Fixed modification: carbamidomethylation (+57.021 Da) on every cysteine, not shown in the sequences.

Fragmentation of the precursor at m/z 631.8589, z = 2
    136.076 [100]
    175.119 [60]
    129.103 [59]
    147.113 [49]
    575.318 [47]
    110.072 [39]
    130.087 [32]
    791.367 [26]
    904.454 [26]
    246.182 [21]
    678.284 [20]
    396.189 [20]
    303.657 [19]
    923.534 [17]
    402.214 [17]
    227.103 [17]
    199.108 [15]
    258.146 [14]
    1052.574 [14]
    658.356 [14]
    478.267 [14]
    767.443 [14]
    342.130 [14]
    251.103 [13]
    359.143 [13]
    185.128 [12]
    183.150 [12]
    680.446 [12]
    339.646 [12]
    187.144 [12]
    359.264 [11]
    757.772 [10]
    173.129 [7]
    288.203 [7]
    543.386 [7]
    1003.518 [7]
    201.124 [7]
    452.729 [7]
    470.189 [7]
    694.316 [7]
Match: IPEDQHALLVK
Certainty: 0.99
Monoisotopic mass: 1261.7030 Da
Error: +0.2 ppm
Matched intensity: 58%
Backbone bonds with an ion: 9 of 10
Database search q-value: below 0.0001
Source protein: E3 UFM1-protein ligase 1 (UFL1, O94874)
Position in protein: 720-730
Order taken from the database: D4-Q5
Assigned peaks:
    136.076 [100] <none>
    175.119 [60] <none>
    129.103 [59] <y1-18>
    147.113 [49] <y1>
    575.318 [47] <y10^2>
    110.072 [39] <Imm-H>
    130.087 [32] <y1-17>
    791.367 [26] <b7>
    904.454 [26] <b8>
    246.182 [21] <y2>
    678.284 [20] <internal PEDQHA>
    396.189 [20] <b7^2>
    303.657 [19] <none>
    923.534 [17] <y8>
    402.214 [17] <none>
    227.103 [17] <internal PE>
    199.108 [15] <internal PE-28>
    258.146 [14] <none>
    1052.574 [14] <y9>
    658.356 [14] <none>
    478.267 [14] <none>
    767.443 [14] <none>
    342.130 [14] <internal PED>
    251.103 [13] <none>
    359.143 [13] <none>
    185.128 [12] <internal AL>
    183.150 [12] <a2>
    680.446 [12] <y6>
    339.646 [12] <none>
    187.144 [12] <none>
    359.264 [11] <y3>
    757.772 [10] <none>
    173.129 [7] <none>
    288.203 [7] <none>
    543.386 [7] <y5>
    1003.518 [7] <none>
    201.124 [7] <none>
    452.729 [7] <b8^2>
    470.189 [7] <internal PEDQ>
    694.316 [7] <none>

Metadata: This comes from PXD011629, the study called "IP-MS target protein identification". Antibody cross-linked to CNBr-activated Sepharose 4B, pull-down from membrane or nuclear extracts; target band excised from Coomassie-stained SDS-PAGE, in-gel digested; LC-MS/MS on Q Exactive or LTQ Orbitrap Velos. Recorded for this sample: material: SDS-PAGE gel band of immunoprecipitate; treatment: immunoprecipitation with monoclonal antibody; extract: antibody pull-down, in-gel digest. Proteolytic enzyme: trypsin. Dissociation method: HCD.